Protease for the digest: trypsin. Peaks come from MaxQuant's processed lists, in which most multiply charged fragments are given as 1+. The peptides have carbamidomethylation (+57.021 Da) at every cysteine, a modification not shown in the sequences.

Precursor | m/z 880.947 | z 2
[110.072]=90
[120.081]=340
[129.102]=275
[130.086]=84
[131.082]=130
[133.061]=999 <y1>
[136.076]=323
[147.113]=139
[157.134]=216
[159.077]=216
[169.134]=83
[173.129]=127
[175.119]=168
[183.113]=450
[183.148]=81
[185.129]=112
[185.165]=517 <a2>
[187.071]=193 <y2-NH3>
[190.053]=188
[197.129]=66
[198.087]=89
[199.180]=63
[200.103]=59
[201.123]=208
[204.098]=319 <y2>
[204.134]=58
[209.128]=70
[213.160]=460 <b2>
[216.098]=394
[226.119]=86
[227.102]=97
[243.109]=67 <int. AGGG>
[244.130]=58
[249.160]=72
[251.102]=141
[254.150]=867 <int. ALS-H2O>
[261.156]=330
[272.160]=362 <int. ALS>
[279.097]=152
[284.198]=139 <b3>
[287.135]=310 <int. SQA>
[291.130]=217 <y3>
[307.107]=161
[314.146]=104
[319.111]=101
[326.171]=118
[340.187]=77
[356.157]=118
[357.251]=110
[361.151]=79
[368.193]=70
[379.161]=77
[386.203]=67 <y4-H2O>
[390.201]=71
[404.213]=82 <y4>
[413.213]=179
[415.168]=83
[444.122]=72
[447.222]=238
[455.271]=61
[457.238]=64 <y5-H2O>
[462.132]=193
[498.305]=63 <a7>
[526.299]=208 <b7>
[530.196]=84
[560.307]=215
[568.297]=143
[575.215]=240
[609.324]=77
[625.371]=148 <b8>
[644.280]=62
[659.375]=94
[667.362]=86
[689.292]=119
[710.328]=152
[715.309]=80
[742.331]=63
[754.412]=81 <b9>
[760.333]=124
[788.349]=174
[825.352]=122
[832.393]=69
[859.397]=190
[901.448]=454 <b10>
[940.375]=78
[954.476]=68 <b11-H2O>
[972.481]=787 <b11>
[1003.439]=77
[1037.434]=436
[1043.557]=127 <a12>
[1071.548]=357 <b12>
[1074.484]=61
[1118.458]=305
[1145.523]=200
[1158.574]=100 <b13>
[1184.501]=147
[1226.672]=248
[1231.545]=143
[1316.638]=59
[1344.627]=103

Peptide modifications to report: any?
Yes. On the peptide: oxidation on M10.

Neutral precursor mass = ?
1759.879 Da, obtained as 2 × (m/z − 1.00728).

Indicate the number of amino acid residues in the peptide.
Its length is 19 residues.

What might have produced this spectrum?
LVAGGGAVEM(ox)AVSQALSAN 99%

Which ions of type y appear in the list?
y1, y2, y3 and y4.